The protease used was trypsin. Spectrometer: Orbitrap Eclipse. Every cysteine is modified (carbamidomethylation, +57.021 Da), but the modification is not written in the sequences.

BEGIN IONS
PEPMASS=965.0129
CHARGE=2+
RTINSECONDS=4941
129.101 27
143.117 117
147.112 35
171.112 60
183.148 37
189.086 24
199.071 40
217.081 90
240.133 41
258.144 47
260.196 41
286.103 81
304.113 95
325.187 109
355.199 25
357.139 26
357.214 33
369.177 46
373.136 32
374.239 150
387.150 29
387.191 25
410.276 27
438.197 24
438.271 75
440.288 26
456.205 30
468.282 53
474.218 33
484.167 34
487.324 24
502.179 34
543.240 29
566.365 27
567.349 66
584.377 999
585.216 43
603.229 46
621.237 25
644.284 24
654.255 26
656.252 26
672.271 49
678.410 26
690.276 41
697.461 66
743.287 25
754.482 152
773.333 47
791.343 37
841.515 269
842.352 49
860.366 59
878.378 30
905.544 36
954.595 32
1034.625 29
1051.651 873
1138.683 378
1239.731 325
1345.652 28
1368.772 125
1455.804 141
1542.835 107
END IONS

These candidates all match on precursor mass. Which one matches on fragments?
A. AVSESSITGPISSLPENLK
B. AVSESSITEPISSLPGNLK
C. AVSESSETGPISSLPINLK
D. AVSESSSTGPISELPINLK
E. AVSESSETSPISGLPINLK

E fits best. Ion types: b and y; matched: 10 for A, 10 for B, 17 for C, 14 for D and 22 for E.

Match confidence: 0.99
Matched peaks: y1 147.112, y2 260.196, y3 374.239, y4 487.324, y5 584.377, y6 697.461, y7 754.482, y8 841.515, y9 954.595, y10 1051.651, y11 1138.683, y12 1239.731, y13 1368.772, y14 1455.804, y15 1542.835, b2 171.112, b3 258.144, b4 387.191, b5 474.218, b8 791.343, b9 878.378, b14 1345.652, y1-H2O 129.101, y3-NH3 357.214, y5-NH3 567.349, y10-NH3 1034.625, b3-H2O 240.133, b4-H2O 369.177, b5-H2O 456.205, b6-H2O 543.240, b8-H2O 773.333, b9-H2O 860.366, a2 143.117, int(TS) 189.086, int(SE-H2O) 199.071, int(SE) 217.081, int(SES-H2O) 286.103, int(SES) 304.113, int(PIN) 325.187, int(PISG) 355.199, int(LPIN) 438.271, int(PISGL) 468.282